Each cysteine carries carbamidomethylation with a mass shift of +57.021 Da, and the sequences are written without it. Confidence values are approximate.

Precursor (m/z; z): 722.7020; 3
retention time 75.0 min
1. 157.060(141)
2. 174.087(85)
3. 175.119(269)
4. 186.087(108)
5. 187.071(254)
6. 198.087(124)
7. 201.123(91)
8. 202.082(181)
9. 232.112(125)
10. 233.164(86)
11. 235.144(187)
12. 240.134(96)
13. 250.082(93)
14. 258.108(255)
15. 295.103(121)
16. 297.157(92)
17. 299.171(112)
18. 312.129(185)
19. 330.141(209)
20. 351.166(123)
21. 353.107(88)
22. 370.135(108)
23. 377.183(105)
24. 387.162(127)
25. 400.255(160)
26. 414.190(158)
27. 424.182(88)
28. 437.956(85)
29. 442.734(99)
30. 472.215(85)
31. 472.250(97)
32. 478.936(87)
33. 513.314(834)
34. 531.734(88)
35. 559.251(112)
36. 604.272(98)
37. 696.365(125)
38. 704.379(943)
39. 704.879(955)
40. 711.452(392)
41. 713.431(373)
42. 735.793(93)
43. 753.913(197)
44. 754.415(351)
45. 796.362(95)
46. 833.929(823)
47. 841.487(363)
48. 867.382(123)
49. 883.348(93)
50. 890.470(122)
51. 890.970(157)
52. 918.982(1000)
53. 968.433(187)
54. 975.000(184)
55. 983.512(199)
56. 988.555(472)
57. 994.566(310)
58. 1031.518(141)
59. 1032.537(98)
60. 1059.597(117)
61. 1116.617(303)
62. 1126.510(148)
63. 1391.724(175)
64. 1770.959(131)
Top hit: NSQGLCVPCRPGEPGLLVGR, probable
Mods: only the fixed ones
Calculated monoisotopic mass: 2165.0834 Da
Explained intensity: 48%
Bond coverage: 9 of 19
Measured neutral mass: 2165.084 Da
Annotation: y17(2+) 918.982; y13(2+) 13C 704.879; y13(2+) 704.379; y15(2+) 833.929; y7 711.452; y14(2+) 13C 754.415; y10 994.566; y1 175.119; b3 330.141; y14(2+) 753.913; b3-H2O 312.129; b2 202.082; internal PCR 414.190; y16(2+) 13C 890.970; b4 387.162; y16(2+) 890.470; internal QGL 299.171; b4-NH3 370.135; b15-H2O(2+) 796.362; a2 174.087

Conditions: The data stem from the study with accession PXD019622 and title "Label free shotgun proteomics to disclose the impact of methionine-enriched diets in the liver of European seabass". The sample was sourced from Dicentrarchus labrax. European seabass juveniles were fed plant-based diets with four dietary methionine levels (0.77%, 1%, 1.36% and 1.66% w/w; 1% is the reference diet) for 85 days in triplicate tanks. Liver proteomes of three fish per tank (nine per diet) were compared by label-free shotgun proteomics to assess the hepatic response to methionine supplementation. The sample: material: liver; time: 85 days of feeding. The proteins had been digested by trypsin. Spectra were acquired on Q Exactive.